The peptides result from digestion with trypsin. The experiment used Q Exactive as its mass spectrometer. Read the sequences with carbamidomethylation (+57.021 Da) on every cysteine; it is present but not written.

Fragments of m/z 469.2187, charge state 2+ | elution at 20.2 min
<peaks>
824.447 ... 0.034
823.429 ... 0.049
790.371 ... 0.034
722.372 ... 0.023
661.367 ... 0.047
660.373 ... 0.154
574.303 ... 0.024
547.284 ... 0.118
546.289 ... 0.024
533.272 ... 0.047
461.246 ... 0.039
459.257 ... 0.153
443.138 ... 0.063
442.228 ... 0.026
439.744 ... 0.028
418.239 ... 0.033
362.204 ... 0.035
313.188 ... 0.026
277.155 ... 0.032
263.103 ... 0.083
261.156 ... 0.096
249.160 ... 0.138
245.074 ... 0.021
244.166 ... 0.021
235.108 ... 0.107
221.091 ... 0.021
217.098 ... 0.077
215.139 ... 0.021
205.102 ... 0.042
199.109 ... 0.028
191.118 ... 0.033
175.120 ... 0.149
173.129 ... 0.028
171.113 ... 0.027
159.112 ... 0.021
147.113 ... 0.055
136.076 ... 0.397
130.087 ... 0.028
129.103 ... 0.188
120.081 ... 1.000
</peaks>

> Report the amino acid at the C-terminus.
K, that is, lysine.

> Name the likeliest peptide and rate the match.
FDESPTNK 99%

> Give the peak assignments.
y1 147.113 | y2 261.156 | y3 362.204 | y4 459.257 | y5 546.289 | b2 263.103 | y1-H2O 129.103 | y1-NH3 130.087 | y4-NH3 442.228 | a2 235.108 | internal-PT-CO 171.113 | internal-PT 199.109 | F immonium 120.081

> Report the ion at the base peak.
The ion at m/z 120.081 is F immonium, corresponding to the immonium ion of phenylalanine.

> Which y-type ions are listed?
y1, y2, y3, y4 and y5.